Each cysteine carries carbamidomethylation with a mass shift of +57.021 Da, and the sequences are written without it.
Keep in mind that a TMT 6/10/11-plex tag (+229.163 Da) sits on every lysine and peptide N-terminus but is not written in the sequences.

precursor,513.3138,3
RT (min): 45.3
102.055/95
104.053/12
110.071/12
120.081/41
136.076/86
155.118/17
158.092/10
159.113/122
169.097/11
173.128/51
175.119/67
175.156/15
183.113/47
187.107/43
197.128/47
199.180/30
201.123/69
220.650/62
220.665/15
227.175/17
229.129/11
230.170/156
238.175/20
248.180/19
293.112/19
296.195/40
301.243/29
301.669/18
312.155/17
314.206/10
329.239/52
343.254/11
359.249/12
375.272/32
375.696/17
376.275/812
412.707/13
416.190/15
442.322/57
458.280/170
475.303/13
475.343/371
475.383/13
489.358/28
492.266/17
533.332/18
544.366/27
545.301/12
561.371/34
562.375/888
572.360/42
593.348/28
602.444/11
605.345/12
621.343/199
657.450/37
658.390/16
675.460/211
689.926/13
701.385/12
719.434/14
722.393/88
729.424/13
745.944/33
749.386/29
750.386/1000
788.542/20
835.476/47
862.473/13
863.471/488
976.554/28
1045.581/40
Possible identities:
1. VEYEILSVK [firm, 99%]
Modified residues: only the fixed ones; Calculated mass: 1536.9169 Da; Intensity explained: 86%; Backbone bonds with an ion: 8 of 8; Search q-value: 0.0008; Organism: Oceanidesulfovibrio marinus; Neutral mass: 1536.920 Da; Order not fixed by the main ion series: none
Matched peaks: b4 at 750.386 | y3 at 562.375 | y1 at 376.275 | b5 at 863.471 | y2 at 475.343 | y4 at 675.460 | b3 at 621.343 | b2 at 458.280 | intact tag at 230.170 | SV-CO internal at 159.113 | Imm-E at 102.055 | a4 at 722.393 | Imm-Y at 136.076 | LS internal at 201.123 | b1 at 329.239 | LS-CO internal at 173.128 | a5 at 835.476 | LS-H2O internal at 183.113 | SV internal at 187.107 | b7-H2O at 1045.581 | ILS-H2O internal at 296.195 | y4-H2O at 657.450 | IL-CO internal at 199.180 | a1 at 301.243 | b6 at 976.554 | a3 at 593.348 | y3-H2O at 544.366 | y5 at 788.542 | y2++ at 238.175 | EY internal at 293.112 | IL internal at 227.175 | y1-NH3 at 359.249 | y8++ at 605.345 | SV-H2O internal at 169.097 | ILS internal at 314.206

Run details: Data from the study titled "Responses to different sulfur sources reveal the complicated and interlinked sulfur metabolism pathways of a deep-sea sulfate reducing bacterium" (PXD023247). Material from Oceanidesulfovibrio marinus was analysed. Sample details: run type: fraction series; strain: CS1; material: cells. Enzyme used for proteolysis: trypsin. Fragmentation was carried out by HCD, with Q Exactive Plus as the instrument.